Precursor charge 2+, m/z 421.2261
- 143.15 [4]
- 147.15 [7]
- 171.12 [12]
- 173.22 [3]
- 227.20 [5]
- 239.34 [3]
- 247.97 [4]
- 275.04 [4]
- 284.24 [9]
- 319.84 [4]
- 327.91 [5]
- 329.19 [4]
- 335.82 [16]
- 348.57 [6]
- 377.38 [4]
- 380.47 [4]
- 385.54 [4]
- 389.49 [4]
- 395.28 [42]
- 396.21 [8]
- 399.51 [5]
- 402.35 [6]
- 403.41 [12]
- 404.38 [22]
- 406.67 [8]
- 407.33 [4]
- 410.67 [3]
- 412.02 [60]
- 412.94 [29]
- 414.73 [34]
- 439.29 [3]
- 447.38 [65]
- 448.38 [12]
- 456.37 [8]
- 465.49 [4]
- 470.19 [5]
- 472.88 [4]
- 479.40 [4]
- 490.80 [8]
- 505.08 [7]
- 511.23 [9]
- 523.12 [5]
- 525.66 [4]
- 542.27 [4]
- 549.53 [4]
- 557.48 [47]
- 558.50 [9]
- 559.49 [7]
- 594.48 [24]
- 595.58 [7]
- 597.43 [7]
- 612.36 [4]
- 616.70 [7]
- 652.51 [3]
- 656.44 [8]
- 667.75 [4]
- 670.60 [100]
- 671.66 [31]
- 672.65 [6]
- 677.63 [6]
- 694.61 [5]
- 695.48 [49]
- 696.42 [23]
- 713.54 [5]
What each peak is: 147.15 -> y1 +K; 395.28 -> y3 +M(ox)T; 171.12 -> b2 +IG; 284.24 -> b3 +L; 447.38 -> b4 +Y; 594.48 -> b5 +M(ox); 695.48 -> b6 +T; 377.38 -> y3-H2O; 143.15 -> a2; 412.02 -> precursor-H2O++; 396.21 -> y3 M+1; 448.38 -> b4 M+1; 595.58 -> b5 M+1; 696.42 -> b6 M+1
Peptide matches:
- IGLYM(ox)TK (confidence 0.70)
Neutral mass: 840.438 Da

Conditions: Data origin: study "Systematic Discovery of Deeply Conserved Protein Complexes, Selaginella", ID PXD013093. The sample under study is from Selaginella moellendorffii. Sample conditions: run type: fraction series; material: green tissue; extract: native protein extract, size exclusion chromatography; fraction: SEC fraction 06. enzyme=trypsin. MS/MS acquired on Orbitrap Fusion Lumos. Fragment tolerance: 0.5 m/z.